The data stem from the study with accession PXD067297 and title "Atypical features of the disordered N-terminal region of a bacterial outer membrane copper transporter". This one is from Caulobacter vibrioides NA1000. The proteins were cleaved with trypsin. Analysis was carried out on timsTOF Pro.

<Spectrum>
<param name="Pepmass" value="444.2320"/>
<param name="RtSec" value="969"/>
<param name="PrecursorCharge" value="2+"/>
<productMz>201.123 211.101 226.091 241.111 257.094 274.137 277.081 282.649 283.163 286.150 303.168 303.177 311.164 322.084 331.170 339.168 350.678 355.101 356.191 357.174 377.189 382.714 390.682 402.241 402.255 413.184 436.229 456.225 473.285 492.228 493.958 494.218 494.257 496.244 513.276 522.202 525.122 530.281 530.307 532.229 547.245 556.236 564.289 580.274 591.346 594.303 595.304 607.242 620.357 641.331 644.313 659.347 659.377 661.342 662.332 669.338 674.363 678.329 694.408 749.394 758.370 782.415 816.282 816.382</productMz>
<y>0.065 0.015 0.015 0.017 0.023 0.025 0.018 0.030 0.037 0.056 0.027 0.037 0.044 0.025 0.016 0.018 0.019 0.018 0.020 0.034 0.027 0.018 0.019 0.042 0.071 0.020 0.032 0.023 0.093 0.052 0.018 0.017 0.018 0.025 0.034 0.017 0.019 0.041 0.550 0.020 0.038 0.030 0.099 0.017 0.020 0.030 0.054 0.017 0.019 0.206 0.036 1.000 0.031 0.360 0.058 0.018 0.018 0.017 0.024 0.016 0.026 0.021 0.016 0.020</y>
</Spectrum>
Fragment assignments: y2+ (303.18), y3+ (402.24), y4+ (473.29), y5+ (530.31), y6+ (659.35), y2-NH3+ (286.15), y5-NH3+ (513.28), y6-H2O+ (641.33), a2+ (201.12), internal GAVQ (356.19)
Top candidate: DIEGAVQR
Reliability: 0.99
Calculated monoisotopic mass: 886.4508 Da; Precursor mass error: -1.6 ppm; Share of listed intensity explained: 54%; Cleavages seen: 5 of 7; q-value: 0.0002; Protein: DNA translocase FtsK (ftsK, Q9A262); Location: 620-627; Organism: Caulobacter vibrioides; Residues whose order the peaks leave open: D1-I2, Q7-R8